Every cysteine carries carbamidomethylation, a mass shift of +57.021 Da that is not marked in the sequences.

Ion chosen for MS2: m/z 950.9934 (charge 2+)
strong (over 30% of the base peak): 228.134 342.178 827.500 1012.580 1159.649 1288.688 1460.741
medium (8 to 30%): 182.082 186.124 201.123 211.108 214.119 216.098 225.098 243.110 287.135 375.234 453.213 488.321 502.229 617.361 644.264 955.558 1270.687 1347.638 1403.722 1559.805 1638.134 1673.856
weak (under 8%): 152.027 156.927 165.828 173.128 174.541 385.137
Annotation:
| m/z | ion |
|---|---|
| 375.234 | y3 |
| 488.321 | y4 |
| 617.361 | y5 |
| 827.500 | y7 |
| 955.558 | y8 |
| 1012.580 | y9 |
| 1159.649 | y10 |
| 1288.688 | y11 |
| 1403.722 | y12 |
| 1460.741 | y13 |
| 1559.805 | y14 |
| 1673.856 | y15 |
| 228.134 | b2 |
| 342.178 | b3 |
| 1270.687 | y11-H2O |
| 211.108 | b2-NH3 |
| 173.128 | int. IS-CO |
| 186.124 | int. NV-CO |
| 201.123 | int. IS |
| 214.119 | int. NV |
| 243.110 | int. QN |
Best candidate: VQNVGDEFGQPIEISRL
Conf.: high
Mods: none; Mass error: +1.7 ppm; Backbone bonds with an ion: 12 of 16; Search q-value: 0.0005; Protein match: Putative aminopeptidase W07G4.4 (lap-2, Q27245); Residues: 415-431; Precursor neutral mass: 1899.972 Da; Peptide ends: one end was not made by the enzyme

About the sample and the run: The material is from Caenorhabditis elegans. Experimental condition: strain: syp-4::ha(ie29); gfp::cosa-1(meIs8); genotype: HA-tagged SYP-4, GFP-tagged COSA-1; material: meiotic nuclei from germline; time: young adult (48 hours after L1); medium: peptone-enriched nematode growth medium with E. coli OP50; treatment: bait: anti-HA antibody (SYP-4::HA); extract: anti-HA immunoprecipitation, in-gel digestion. The enzyme used for digestion was chymotrypsin.